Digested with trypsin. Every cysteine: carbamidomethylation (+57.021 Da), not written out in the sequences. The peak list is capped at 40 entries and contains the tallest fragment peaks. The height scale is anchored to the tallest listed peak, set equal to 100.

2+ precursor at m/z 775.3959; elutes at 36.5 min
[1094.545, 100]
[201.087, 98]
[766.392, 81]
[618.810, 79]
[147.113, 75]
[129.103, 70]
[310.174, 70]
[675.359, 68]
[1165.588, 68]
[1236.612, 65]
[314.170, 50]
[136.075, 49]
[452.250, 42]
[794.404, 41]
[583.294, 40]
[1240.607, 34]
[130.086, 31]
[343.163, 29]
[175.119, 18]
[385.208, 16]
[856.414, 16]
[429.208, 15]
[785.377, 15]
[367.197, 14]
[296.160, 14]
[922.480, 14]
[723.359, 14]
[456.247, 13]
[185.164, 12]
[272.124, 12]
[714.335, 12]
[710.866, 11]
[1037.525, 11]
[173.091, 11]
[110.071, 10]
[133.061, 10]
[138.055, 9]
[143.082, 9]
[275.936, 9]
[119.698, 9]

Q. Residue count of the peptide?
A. 16 amino acid residues.

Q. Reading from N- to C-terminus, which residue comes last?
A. It is lysine (K).

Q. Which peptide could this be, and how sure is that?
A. EAIAAGDKAAAEAAYK
Certainty: firm, 99%

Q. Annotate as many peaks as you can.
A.
  147.113 y1
  310.174 y2
  452.250 y4
  723.359 y7
  794.404 y8
  1037.525 y10
  1094.545 y11
  1165.588 y12
  583.294 y12^2
  1236.612 y13
  618.810 y13^2
  675.359 y14^2
  710.866 y15^2
  201.087 b2
  314.170 b3
  385.208 b4
  456.247 b5
  1240.607 b14
  129.103 y1-H2O
  130.086 y1-NH3
  296.160 b3-H2O
  367.197 b4-H2O
  173.091 a2
  766.392 p-H2O^2
  143.082 internal AA
  272.124 internal AAE
  343.163 internal AAAE
  136.075 immonium Y

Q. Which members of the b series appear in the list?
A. b2, b3, b4, b5 and b14.